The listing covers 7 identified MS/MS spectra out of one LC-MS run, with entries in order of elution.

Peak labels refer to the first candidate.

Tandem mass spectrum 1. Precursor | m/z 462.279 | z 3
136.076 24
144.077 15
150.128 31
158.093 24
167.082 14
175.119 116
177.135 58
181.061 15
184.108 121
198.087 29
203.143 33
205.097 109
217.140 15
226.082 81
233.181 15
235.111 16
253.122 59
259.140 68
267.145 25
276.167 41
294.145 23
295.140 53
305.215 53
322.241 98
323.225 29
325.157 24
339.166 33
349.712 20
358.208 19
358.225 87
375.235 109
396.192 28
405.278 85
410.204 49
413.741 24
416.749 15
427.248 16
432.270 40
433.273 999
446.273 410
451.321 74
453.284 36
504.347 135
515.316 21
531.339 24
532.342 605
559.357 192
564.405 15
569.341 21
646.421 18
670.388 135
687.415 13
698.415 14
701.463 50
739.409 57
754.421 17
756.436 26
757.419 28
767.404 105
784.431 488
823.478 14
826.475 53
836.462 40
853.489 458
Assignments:
m/z 158.093: y1-NH3+
m/z 167.082: int PS(-h2o)
m/z 175.119: y1+
m/z 198.087: int S(-h2o)Q
m/z 259.140: y2-NH3+
m/z 276.167: y2+
m/z 295.140: int PS(-h2o)Q
m/z 305.215: cleaved tag
m/z 358.208: y3-NH3+
m/z 375.235: y3+
m/z 405.278: a1+
m/z 427.248: y8++
m/z 433.273: b1+
m/z 446.273: y4+
m/z 504.347: a2+
m/z 515.316: b2-NH3+
m/z 532.342: b2+
m/z 559.357: y5+
m/z 670.388: y6-NH3+
m/z 687.415: y6+
m/z 698.415: b4+
m/z 739.409: y7-NH3+
m/z 756.436: y7+
m/z 826.475: b5+
m/z 836.462: y8-NH3+
m/z 853.489: y8+
Sequence: (tmtpro)-QVPS(-h2o)QIAVTR
Estimated confidence: fairly confident, 90%
Not ruled out: none in contention
PTMs: a TMTpro tag on the N-terminus and dehydration on S4
Calculated mass: 1383.8159 Da
Precursor neutral mass: 1383.815 Da
Residues the ladder does not order: none

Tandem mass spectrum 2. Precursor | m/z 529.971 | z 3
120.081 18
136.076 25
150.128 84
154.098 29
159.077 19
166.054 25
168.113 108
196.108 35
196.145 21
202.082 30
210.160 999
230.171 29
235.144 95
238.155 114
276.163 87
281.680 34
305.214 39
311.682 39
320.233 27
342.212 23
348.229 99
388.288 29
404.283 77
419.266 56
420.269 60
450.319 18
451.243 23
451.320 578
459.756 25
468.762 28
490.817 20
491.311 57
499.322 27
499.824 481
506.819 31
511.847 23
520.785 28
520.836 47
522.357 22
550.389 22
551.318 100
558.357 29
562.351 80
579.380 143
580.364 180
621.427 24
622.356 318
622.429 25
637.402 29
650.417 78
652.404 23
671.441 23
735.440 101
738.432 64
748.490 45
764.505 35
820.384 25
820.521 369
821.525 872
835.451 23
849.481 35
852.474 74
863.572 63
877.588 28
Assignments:
m/z 281.680: y2-H2O++
m/z 305.214: cleaved tag
m/z 404.283: b1+
m/z 451.320: y1+
m/z 551.318: b2+
m/z 558.357: b3-CH4SO+
m/z 562.351: y2-H2O+
m/z 580.364: y2+
m/z 622.356: b3+
m/z 671.441: b4-CH4SO+
m/z 735.440: b4+
m/z 738.432: y4+
m/z 835.451: y5-NH3+
m/z 849.481: b5+
m/z 852.474: y5+
Sequence: (tmtpro)-VM(ox)ALNSAEK(tmtpro) with an M+1 precursor
Estimated confidence: fairly confident, 90%
Not ruled out: none in contention
PTMs: a TMTpro tag on the N-terminus, oxidation on M2 and a TMTpro tag on K9
Calculated mass: 1585.8995 Da
Precursor neutral mass: 1586.891 Da (M+1 peak)
Residues the ladder does not order: S6-A7

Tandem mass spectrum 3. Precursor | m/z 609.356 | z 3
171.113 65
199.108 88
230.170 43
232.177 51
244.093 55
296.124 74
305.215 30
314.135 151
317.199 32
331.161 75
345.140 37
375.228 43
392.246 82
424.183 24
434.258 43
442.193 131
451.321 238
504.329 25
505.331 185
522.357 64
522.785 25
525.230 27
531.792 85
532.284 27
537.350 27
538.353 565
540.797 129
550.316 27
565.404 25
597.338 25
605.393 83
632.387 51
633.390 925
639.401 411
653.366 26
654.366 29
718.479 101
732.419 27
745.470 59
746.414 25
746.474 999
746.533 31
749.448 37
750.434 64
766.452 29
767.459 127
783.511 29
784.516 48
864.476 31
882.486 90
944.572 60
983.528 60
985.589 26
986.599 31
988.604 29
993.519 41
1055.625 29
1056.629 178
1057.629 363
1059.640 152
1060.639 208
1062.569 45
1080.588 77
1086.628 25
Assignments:
m/z 171.113: int PT-CO
m/z 199.108: int PT
m/z 244.093: int DQ
m/z 296.124: int PTD-H2O
m/z 305.215: cleaved tag
m/z 314.135: int PTD
m/z 345.140: int TDQ
m/z 375.228: y4-H2O++
m/z 392.246: b1+
m/z 442.193: int PTDQ
m/z 451.321: y1+
m/z 505.331: b2+
m/z 531.792: y7-H2O++
m/z 532.284: y7-NH3++
m/z 538.353: y2+
m/z 540.797: y7++
m/z 597.338: y8++
m/z 605.393: a3+
m/z 633.390: b3+
m/z 639.401: y3+
m/z 718.479: a4+
m/z 746.474: b4+
m/z 749.448: y4-H2O+
m/z 750.434: y4-NH3+
m/z 767.459: y4+
m/z 864.476: y5-H2O+
m/z 882.486: y5+
m/z 944.572: b6+
m/z 983.528: y6+
m/z 1062.569: y7-H2O+
m/z 1080.588: y7+
Sequence: (tmtpro)-SLQLPTDQTSK(tmtpro)
Estimated confidence: confident, 99%
Not ruled out: none in contention
PTMs: a TMTpro tag on the N-terminus and a TMTpro tag on K11
Calculated mass: 1825.0442 Da
Precursor neutral mass: 1825.046 Da
Cleavage: one end was not made by the enzyme
Residues the ladder does not order: none

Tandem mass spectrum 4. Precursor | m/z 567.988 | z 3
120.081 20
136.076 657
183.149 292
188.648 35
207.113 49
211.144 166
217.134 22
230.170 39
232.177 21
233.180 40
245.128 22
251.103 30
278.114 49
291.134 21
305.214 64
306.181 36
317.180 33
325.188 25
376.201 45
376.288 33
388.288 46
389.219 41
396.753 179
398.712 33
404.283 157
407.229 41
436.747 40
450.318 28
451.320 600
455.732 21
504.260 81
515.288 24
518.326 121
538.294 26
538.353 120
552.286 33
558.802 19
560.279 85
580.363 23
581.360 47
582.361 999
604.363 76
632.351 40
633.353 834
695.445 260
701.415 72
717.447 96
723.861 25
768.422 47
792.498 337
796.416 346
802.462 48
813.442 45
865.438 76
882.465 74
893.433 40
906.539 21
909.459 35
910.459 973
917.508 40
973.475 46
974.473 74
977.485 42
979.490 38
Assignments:
m/z 136.076: immonium Y
m/z 183.149: int PL-CO
m/z 211.144: int PL
m/z 278.114: int YN
m/z 305.214: cleaved tag
m/z 325.188: int NPL
m/z 376.288: a1+
m/z 396.753: y4++
m/z 404.283: b1+
m/z 451.320: y1+
m/z 518.326: b2+
m/z 582.361: y2+
m/z 633.353: b3+
m/z 695.445: y3+
m/z 768.422: a4+
m/z 792.498: y4+
m/z 796.416: b4+
m/z 882.465: a5+
m/z 893.433: b5-NH3+
m/z 906.539: y5+
m/z 910.459: b5+
Sequence: (tmtpro)-VNDYNPLMK(tmtpro)
Estimated confidence: confident, 99%
Not ruled out: none in contention
PTMs: a TMTpro tag on the N-terminus and a TMTpro tag on K9
Calculated mass: 1700.9417 Da
Precursor neutral mass: 1700.942 Da
Cleavage: one end was not made by the enzyme
Residues the ladder does not order: none

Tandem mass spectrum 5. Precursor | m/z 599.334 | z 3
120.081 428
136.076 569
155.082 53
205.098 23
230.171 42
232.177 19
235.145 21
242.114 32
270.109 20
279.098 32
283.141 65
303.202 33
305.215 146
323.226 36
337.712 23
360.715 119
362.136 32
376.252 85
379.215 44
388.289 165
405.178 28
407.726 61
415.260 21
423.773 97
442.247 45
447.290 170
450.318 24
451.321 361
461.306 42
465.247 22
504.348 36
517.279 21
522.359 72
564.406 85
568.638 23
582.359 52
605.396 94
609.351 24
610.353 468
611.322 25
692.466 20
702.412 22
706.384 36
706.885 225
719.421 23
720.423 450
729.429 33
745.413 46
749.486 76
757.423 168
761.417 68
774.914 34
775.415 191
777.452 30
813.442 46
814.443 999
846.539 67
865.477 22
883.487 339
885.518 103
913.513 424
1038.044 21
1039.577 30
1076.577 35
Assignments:
m/z 120.081: immonium F
m/z 136.076: immonium Y
m/z 155.082: int T(-h2o)A
m/z 205.098: int FG
m/z 270.109: int DT(-h2o)A
m/z 279.098: int YD
m/z 303.202: y3++
m/z 305.215: cleaved tag
m/z 360.715: y4++
m/z 362.136: int YDT(-h2o)
m/z 376.252: b1+
m/z 442.247: y5++
m/z 447.290: b2+
m/z 451.321: y1+
m/z 504.348: y2-H2O+
m/z 522.359: y2+
m/z 582.359: a3+
m/z 605.396: y3+
m/z 610.353: b3+
m/z 702.412: y4-H2O+
m/z 720.423: y4+
m/z 729.429: a4+
m/z 757.423: b4+
m/z 814.443: b5+
m/z 865.477: y5-H2O+
m/z 883.487: y5+
m/z 885.518: a6+
m/z 913.513: b6+
m/z 1039.577: y7+
m/z 1076.577: b7+
Sequence: (tmtpro)-AAYFGVYDT(-h2o)AK(tmtpro)
Estimated confidence: fairly confident, 90%
Not ruled out: none in contention
PTMs: a TMTpro tag on the N-terminus, dehydration on T9 and a TMTpro tag on K11
Calculated mass: 1794.9802 Da
Precursor neutral mass: 1794.980 Da
Residues the ladder does not order: none

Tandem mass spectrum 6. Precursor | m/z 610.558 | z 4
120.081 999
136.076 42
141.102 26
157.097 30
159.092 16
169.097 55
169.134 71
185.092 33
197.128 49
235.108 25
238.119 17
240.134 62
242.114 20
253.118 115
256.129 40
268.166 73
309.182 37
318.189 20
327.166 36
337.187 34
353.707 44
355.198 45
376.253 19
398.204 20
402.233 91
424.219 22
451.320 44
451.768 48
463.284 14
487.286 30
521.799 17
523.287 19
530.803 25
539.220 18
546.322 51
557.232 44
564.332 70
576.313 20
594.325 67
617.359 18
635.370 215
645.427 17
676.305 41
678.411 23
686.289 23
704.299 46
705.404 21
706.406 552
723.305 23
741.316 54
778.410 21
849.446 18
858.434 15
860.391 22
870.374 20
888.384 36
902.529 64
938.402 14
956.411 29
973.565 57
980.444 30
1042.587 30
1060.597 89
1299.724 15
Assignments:
m/z 120.081: immonium F
m/z 141.102: int AP-CO
m/z 157.097: int SP-CO
m/z 169.097: int AP
m/z 169.134: int PV-CO
m/z 185.092: int SP
m/z 197.128: int PV
m/z 235.108: y2-H2O+
m/z 238.119: int ASP-H2O
m/z 240.134: int AAP
m/z 242.114: int SPG
m/z 253.118: y2+
m/z 256.129: int ASP
m/z 268.166: int APV
m/z 327.166: int ASPA
m/z 337.187: int PAAP
m/z 355.198: int PVAS
m/z 376.253: b1+
m/z 424.219: int PAAPS
m/z 463.284: b2+
m/z 523.287: int PVASPA
m/z 546.322: b3-H2O+
m/z 564.332: b3+
m/z 617.359: b4-H2O+
m/z 635.370: b4+
m/z 678.411: a5+
m/z 706.406: b5+
m/z 902.529: b7+
m/z 938.402: y11-H2O+
m/z 956.411: y11+
m/z 973.565: b8+
m/z 1042.587: b9-H2O+
m/z 1060.597: b9+
m/z 1299.724: b12+
Sequence: (tmtpro)-ASTAAPVASPAAPSPGSSGGGGFFS
Estimated confidence: fairly confident, 90%
Not ruled out: none in contention
PTMs: a TMTpro tag on the N-terminus
Calculated mass: 2438.2039 Da
Precursor neutral mass: 2438.203 Da
Cleavage: one end was not made by the enzyme
Residues the ladder does not order: P6-V7, P10-A12, P13-S14, P15-F23, F24-S25

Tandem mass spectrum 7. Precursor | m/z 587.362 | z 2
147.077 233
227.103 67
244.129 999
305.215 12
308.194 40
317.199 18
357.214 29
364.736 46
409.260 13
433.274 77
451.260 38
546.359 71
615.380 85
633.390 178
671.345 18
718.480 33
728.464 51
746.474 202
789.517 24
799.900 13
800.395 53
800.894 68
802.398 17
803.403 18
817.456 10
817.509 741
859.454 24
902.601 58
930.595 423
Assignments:
m/z 147.077: y1+
m/z 227.103: y2-NH3+
m/z 244.129: y2+
m/z 305.215: cleaved tag
m/z 357.214: y3+
m/z 433.274: b1+
m/z 546.359: b2+
m/z 615.380: b3-H2O+
m/z 633.390: b3+
m/z 718.480: a4+
m/z 728.464: b4-H2O+
m/z 746.474: b4+
m/z 789.517: a5+
m/z 817.509: b5+
m/z 902.601: a6+
m/z 930.595: b6+
Sequence: (tmtpro)-QLSIALPQ
Estimated confidence: confident, 99%
Not ruled out: none in contention
PTMs: a TMTpro tag on the N-terminus
Calculated mass: 1172.7090 Da
Precursor neutral mass: 1172.709 Da
Cleavage: one end was not made by the enzyme
Residues the ladder does not order: none

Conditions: Sample organism: Mus musculus. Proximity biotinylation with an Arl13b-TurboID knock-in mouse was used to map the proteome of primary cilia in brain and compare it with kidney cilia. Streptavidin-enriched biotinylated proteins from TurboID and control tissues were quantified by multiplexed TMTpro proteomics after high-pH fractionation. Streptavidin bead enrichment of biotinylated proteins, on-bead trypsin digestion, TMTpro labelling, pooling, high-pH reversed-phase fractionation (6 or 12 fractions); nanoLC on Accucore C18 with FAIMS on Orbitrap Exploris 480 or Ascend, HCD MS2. Conditions of this sample: extract: streptavidin-enriched biotinylated proteins; fraction: fraction 7. The peptides result from digestion with trypsin. These are HCD spectra.